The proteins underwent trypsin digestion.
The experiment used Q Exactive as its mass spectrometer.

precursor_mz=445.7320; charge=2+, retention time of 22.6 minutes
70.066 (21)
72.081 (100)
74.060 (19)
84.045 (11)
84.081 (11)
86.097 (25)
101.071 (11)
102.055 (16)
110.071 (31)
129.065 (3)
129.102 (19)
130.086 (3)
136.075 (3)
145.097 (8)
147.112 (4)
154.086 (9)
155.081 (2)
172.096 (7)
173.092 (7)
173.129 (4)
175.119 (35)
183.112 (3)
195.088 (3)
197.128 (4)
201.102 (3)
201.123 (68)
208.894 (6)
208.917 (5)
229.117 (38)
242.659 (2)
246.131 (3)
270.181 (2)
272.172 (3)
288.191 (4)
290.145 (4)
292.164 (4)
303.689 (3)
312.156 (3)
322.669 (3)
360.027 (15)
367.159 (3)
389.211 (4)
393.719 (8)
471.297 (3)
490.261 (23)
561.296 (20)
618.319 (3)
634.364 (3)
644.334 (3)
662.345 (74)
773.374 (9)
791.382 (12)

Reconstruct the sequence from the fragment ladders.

The precursor at m/z 445.7320, charge 2+, has a neutral mass of 889.449 Da.

y series from the C-terminal end, starting value H2O + H+ (19.018):
y1 175.119: +156.101 = R
y2 290.145: +115.026 = D
y3 389.211: +99.066 = V
y4 490.261: +101.050 = T
y5 561.296: +71.035 = A
y6 662.345: +101.049 = T
y7 791.382: +129.037 = E
Gap from the last y ion to MH+: 99.07 = V

The peptide in the match is VETATVDR, at 889.451 Da by calculation.

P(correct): 99%
Annotated peaks: 175.119 [y1]; 290.145 [y2]; 389.211 [y3]; 490.261 [y4]; 561.296 [y5]; 662.345 [y6]; 791.382 [y7]; 229.117 [b2]; 644.334 [y6-H2O]; 322.669 [y6-H2O^2]; 773.374 [y7-H2O]; 312.156 [b3-H2O]; 201.123 [a2]; 145.097 [internal TA-CO]; 155.081 [internal TA-H2O]; 173.092 [internal TA]; 72.081 [imm(V)]; 74.060 [imm(T)]; 84.045 [imm(E-H2O)]; 102.055 [imm(E)]